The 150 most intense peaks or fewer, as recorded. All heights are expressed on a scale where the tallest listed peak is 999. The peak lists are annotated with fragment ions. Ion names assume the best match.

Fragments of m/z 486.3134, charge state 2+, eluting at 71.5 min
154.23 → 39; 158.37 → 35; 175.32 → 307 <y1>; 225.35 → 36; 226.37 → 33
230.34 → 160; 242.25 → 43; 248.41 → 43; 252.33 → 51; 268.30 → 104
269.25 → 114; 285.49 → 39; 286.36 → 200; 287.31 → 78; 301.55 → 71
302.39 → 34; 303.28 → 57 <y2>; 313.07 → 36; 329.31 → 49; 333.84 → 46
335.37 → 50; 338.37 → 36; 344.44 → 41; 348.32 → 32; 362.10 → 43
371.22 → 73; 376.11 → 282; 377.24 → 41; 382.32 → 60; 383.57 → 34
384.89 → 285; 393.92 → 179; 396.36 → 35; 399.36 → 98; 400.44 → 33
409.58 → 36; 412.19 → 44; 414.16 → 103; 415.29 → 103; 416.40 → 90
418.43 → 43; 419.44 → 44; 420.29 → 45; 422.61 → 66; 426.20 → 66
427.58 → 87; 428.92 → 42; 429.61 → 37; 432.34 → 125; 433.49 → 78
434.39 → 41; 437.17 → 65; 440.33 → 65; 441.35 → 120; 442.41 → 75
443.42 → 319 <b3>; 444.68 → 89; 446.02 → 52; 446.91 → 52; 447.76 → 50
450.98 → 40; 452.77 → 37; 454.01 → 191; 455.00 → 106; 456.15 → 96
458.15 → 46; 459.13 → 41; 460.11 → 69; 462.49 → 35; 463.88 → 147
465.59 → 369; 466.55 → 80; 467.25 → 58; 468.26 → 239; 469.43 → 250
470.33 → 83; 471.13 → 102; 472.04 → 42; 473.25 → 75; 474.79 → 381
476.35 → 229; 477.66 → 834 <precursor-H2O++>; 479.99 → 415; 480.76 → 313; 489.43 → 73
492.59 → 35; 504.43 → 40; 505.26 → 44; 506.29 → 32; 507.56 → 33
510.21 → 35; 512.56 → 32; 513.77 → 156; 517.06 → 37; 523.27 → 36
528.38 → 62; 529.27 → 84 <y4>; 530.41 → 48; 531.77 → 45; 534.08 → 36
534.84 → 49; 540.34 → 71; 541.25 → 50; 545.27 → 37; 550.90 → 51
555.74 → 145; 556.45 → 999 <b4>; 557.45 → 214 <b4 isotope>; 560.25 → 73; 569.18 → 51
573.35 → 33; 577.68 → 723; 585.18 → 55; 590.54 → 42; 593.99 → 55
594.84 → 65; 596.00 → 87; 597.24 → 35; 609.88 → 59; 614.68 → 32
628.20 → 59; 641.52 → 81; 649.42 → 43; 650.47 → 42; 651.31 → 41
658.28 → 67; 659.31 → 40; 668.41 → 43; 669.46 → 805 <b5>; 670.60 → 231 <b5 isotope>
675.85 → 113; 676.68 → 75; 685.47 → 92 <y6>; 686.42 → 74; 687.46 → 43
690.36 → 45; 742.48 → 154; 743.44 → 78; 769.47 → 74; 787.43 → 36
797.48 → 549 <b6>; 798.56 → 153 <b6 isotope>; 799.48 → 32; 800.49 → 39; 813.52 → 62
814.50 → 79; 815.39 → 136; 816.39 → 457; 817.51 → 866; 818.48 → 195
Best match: [TMT6plex]-GGVLIQR
Probability: 0.99
Runners-up: none
Mods: a TMT 6/10/11-plex tag on the N-terminus
Chemical formula: C40[13C]4H79N12[15N]O11
Theoretical neutral mass: 970.6127 Da
Error: -0.4 ppm
Share of listed intensity explained: 26%
Neutral mass: 970.612 Da

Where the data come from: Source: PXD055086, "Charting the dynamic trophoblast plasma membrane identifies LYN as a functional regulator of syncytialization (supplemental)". The sample under study is from Homo sapiens. Proximity-labelled cells lysed, methanol-precipitated, reduced/alkylated, biotinylated proteins enriched on streptavidin agarose, on-bead trypsin digestion, TMT10plex labelling, pooled, desalted; LC-MS/MS on Orbitrap Fusion Lumos. Conditions of this sample: extract: streptavidin enrichment of proximity-biotinylated plasma membrane proteins. The proteins underwent trypsin digestion. Fragment spectra were generated by CID and measured on Orbitrap Fusion Lumos. The fragment scans are low resolution (about ±0.5 m/z).